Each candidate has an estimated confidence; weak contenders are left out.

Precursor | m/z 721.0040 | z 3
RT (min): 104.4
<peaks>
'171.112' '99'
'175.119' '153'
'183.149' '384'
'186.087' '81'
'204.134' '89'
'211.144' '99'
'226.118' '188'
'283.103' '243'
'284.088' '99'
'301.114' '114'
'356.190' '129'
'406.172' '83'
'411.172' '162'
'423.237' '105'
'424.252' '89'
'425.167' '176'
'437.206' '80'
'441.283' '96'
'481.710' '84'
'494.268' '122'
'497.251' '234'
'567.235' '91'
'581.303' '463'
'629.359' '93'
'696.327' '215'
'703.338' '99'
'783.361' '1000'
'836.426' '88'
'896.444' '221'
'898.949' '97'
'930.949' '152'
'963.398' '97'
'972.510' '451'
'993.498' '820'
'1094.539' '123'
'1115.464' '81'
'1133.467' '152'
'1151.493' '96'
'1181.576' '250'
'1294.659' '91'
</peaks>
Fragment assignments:
y1	175.119
y3	423.237
y4	494.268
y5	581.303
y6	696.327
y7	783.361
y8	896.444
y9	993.498
y9++	497.251
y10	1094.539
y11	1181.576
y12	1294.659
y17++	930.949
b2	186.087
b3	301.114
y17-CH4SO++	898.949
b3-H2O	283.103
b3-NH3	284.088
b8-H2O++	425.167
b9-NH3	963.398
b9-H2O++	481.710
b11-NH3	1151.493
int(PI-CO)	183.149
int(PI)	211.144
int(PQ)	226.118
int(PQM[Oxidation]GH)	567.235
Candidate: QGDPQM[Oxidation]GHLSTPISDSAFTR (95%)
PTMs: oxidation on M6; Chemical formula: C90H141N27O33S; Monoisotopic mass: 2159.9906 Da; Mass error: -0.2 ppm; Matched intensity: 76%; Cleavages seen: 13 of 19; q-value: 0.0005; Measured neutral mass: 2159.990 Da; Order taken from the database: Q1-G2, P4-H8, F18-T19

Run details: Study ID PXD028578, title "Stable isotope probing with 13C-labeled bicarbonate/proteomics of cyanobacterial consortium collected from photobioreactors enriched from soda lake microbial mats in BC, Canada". The sample material stems from Phormidium sp. OSCR. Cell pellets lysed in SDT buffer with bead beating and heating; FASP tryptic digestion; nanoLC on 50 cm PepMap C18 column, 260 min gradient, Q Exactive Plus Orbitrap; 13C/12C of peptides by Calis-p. Recorded for this sample: material: cell pellet; treatment: 13C-bicarbonate (2% 13C); setting: stirred photobioreactor, 16:8 h light:dark. Proteins were digested with trypsin. Frag. method: HCD.